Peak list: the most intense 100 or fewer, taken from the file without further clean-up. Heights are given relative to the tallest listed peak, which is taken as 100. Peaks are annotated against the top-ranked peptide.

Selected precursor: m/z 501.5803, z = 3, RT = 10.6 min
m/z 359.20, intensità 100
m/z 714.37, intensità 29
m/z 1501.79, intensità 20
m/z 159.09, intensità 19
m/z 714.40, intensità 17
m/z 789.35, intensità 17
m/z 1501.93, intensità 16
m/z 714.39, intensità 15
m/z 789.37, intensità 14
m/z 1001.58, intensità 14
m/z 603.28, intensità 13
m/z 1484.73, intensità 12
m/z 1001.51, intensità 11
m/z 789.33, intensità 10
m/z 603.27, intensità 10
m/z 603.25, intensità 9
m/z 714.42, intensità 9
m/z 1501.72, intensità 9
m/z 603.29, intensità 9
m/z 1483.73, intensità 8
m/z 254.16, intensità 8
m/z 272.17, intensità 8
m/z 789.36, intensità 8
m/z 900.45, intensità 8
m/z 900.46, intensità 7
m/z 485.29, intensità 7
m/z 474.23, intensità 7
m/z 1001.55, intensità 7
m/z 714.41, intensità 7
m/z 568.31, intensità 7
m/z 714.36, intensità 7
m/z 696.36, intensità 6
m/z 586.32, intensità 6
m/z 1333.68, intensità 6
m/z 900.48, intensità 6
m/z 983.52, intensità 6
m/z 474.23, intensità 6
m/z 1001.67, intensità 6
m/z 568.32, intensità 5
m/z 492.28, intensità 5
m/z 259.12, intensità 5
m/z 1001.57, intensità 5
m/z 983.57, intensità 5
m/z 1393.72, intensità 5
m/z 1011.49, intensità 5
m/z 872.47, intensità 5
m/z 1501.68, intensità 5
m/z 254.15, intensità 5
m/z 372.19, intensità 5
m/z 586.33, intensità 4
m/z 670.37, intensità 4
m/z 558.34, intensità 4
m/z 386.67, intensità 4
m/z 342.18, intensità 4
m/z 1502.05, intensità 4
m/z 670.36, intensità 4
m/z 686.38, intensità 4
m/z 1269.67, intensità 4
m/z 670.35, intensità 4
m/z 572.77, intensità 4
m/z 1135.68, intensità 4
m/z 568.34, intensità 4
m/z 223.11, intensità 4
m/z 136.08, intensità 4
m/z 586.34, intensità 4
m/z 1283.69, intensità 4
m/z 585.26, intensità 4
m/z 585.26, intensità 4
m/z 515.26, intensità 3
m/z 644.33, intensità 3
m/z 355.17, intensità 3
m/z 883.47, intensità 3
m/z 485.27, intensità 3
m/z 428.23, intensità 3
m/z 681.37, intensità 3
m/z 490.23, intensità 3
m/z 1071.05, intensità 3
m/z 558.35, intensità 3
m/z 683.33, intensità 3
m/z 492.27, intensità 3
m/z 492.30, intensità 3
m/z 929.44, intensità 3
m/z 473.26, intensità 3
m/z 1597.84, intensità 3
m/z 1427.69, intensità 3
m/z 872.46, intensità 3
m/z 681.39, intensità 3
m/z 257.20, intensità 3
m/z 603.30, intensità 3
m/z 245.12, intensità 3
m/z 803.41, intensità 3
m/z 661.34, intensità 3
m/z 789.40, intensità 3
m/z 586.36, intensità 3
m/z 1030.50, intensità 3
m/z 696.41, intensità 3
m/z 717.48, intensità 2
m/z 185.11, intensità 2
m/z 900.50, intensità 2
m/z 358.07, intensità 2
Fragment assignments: 359.20 y3; 474.23 y4; 603.28 y5; 789.35 y6; 644.33 y10^2; 372.19 b3; 485.29 b4; 586.33 b5; 714.39 b6; 900.46 b7; 515.26 b8^2; 572.77 b9^2; 245.12 y2-NH3; 342.18 y3-NH3; 585.26 y5-H2O; 386.67 y6-NH3^2; 1269.67 y10-H2O; 355.17 b3-NH3; 568.32 b5-H2O; 696.36 b6-H2O; 883.47 b7-NH3; 1011.49 b8-H2O; 558.34 a5; 872.47 a7; 159.09 imm. W
Possible identities:
1) NTRITQWEDPRS (99%)
Mods: none; Elemental formula: C63H99N21O22; Calculated mass: 1501.7274 Da; Precursor error: -5.5 ppm; Share of listed intensity explained: 37%; Cleavages seen: 8 of 11; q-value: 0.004; From protein: E3 ubiquitin-protein ligase Itchy homolog (ITCH, Q96J02); Taxon: Homo sapiens; Observed mass: 1501.719 Da; Stretches of unproven order: N1-T2, P10-S12

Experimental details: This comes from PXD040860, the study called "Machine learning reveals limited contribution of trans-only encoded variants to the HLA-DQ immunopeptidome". The sample analysed here came from Homo sapiens. The peptides were not produced by a protease digestion step. MS used: TripleTOF 5600.